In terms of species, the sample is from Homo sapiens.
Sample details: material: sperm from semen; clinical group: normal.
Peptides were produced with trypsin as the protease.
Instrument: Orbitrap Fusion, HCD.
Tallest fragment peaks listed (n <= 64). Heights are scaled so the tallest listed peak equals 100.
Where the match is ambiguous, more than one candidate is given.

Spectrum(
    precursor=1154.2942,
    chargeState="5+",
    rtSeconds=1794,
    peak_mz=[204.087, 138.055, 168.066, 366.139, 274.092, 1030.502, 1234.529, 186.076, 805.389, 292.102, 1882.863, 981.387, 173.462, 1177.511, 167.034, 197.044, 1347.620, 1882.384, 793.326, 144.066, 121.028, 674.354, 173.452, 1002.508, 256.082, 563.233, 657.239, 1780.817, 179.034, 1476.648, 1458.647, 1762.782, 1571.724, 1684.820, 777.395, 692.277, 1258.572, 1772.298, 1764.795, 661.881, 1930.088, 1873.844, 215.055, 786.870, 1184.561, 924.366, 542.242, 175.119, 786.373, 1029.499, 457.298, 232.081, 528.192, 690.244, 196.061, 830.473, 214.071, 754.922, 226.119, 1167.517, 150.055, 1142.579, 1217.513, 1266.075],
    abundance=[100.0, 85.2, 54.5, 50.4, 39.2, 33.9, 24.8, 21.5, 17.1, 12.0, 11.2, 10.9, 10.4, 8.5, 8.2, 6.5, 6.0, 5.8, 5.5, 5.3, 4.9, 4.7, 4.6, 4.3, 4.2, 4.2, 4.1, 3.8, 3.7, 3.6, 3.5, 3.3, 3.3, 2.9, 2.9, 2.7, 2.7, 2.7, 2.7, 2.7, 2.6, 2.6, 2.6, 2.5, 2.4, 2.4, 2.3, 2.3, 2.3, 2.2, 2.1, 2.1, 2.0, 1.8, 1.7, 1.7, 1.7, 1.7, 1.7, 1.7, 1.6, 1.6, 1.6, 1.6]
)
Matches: unassigned
Neutral mass: 5766.435 Da